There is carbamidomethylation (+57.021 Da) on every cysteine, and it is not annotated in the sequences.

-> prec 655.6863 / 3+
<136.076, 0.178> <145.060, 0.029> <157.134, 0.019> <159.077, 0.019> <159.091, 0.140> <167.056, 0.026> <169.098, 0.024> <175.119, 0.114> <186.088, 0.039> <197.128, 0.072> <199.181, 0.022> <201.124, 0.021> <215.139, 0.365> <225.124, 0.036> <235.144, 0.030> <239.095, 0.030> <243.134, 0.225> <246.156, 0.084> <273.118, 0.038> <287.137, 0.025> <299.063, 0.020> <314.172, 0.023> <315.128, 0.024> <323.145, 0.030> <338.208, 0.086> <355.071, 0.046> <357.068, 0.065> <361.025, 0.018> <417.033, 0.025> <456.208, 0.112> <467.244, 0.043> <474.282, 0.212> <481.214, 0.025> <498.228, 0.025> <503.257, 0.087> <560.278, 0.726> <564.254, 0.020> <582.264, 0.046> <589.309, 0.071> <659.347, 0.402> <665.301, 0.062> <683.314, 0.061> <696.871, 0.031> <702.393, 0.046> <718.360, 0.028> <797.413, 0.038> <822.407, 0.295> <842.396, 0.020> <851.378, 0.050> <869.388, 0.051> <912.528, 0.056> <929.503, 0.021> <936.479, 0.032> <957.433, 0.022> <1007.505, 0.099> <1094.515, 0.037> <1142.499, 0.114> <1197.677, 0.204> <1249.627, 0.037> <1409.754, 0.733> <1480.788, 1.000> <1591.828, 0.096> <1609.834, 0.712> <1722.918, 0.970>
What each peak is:
imm W	159.091
int. AP	169.098
y1	175.119
a2	215.139
b2-H2O	225.124
b2	243.134
int. LEA	314.172
b3-H2O	338.208
y3	474.282
int. PDRE	498.228
y4	589.309
y11-NH3^2+	696.871
y5	702.393
y7	912.528
y9	1197.677
y11	1409.754
y12	1480.788
y13-H2O	1591.828
y13	1609.834
y14	1722.918
Shortlist:
#1 EILEAPDREPLLDWLR [99%]
Formula: C89H141N23O27; Theoretical neutral mass: 1964.0367 Da; Precursor error: +0.2 ppm; Explained intensity: 61%; Cleavages seen: 10 of 15; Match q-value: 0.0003; Protein: Bis(5'-nucleosyl)-tetraphosphatase, symmetrical (apaH, Q9I5U7); Species: Pseudomonas aeruginosa; Neutral mass: 1964.037 Da; Order not shown by the fragments: E1-I2, P6-D7, R8-E9, P10-L11, W14-L15

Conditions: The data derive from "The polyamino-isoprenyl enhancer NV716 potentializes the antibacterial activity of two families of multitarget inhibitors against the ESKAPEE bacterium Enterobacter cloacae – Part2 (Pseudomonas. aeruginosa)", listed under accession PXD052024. The sample analysed here came from Pseudomonas aeruginosa BWHPSA046. Recorded for this sample: strain: PAO1; material: total cell lysate; extract: streptavidin enrichment of desthiobiotin-clicked proteins. Protein cleavage by trypsin. Recorded on Q Exactive Plus. Charge deconvolution was applied to those fragments whose charge was readable.